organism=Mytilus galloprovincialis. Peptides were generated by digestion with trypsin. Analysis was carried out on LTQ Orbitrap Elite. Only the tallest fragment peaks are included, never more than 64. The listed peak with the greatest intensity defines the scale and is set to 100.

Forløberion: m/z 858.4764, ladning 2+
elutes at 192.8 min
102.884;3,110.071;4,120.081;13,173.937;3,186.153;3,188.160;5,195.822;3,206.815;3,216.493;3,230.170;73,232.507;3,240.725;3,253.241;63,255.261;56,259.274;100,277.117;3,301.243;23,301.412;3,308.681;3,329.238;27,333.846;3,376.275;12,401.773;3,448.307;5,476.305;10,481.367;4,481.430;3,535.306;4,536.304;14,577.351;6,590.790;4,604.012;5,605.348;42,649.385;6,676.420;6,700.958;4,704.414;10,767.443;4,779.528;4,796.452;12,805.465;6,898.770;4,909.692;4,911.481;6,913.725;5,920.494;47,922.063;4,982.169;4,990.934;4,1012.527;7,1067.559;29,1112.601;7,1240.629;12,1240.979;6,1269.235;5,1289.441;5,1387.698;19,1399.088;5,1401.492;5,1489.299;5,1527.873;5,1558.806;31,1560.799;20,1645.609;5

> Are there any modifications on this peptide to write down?
Yes, this peptide carries a TMT 6/10/11-plex tag on the N-terminus, carbamidomethylation on C9 and a TMT 6/10/11-plex tag on K10.

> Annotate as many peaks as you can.
376.28 y1 +K(tmt), 536.30 y2 +C(cam), 649.39 y3 +L, 796.45 y4 +F, 911.48 y5 +D, 1012.53 y6 +T, 1240.63 y8 +EV, 1387.70 y9 +F, 329.24 b1 +(tmt)-V, 476.31 b2 +F, 605.35 b3 +E, 704.41 b4 +V, 805.47 b5 +T, 920.49 b6 +D, 1067.56 b7 +F, 301.24 a1, 448.31 a2, 577.35 a3, 676.42 a4, 120.08 immonium F, 230.17 whole tag

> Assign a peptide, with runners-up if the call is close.
(tmt)-VFEVTDFLC(cam)K(tmt), probability 0.99

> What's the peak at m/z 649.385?
That peak, m/z 649.385, is y3: the last 3 residues (LCK), charge 1+.

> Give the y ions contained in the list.
y1, y2, y3, y4, y5, y6, y8 and y9.

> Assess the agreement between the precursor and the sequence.
Since the calculated m/z is 858.4758, the error works out to +0.7 ppm.